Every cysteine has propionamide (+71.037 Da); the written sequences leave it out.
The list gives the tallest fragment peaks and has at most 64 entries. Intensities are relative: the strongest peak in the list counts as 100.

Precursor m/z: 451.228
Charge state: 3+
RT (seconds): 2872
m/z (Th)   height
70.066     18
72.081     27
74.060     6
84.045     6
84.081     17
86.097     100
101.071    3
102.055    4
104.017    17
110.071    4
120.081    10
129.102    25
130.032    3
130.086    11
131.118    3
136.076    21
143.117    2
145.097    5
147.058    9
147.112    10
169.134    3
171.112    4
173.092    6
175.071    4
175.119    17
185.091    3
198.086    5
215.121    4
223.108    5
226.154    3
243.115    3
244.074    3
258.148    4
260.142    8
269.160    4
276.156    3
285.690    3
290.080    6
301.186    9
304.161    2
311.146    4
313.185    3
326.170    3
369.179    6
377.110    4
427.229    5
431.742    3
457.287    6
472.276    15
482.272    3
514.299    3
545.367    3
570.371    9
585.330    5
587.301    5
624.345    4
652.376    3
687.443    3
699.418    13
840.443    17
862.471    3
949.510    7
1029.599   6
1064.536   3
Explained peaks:
- 147.112: y1
- 74.060: y1²⁺
- 301.186: y3
- 457.287: y4
- 570.371: y5
- 285.690: y5²⁺
- 699.418: y6
- 862.471: y7
- 431.742: y7²⁺
- 949.510: y8
- 1064.536: y9
- 129.102: y1-H2O
- 130.086: y1-NH3
- 260.142: a2
- 290.080: CD internal
- 377.110: CDS internal
- 70.066: Imm-P
- 84.045: Imm-E-H2O
- 84.081: Imm-K-NH3
- 86.097: Imm-L/I
- 102.055: Imm-E
- 136.076: Imm-Y
Putative IDs:
- LCDSYEIRPGK 99%
PTMs: only the fixed ones; Formula: C58H94N16O19S; Share of listed intensity explained: 55%; Cleavages seen: 8 of 10; Observed mass: 1350.662 Da

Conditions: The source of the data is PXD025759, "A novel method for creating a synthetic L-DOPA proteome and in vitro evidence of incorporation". The sample is from Homo sapiens. Conditions of this sample: strain: SH-SY5Y; material: cell lysate tryptic digest (pooled, untreated cells); treatment: none (unconverted control digest); dose: none. Digested with trypsin. Acquired on Q Exactive.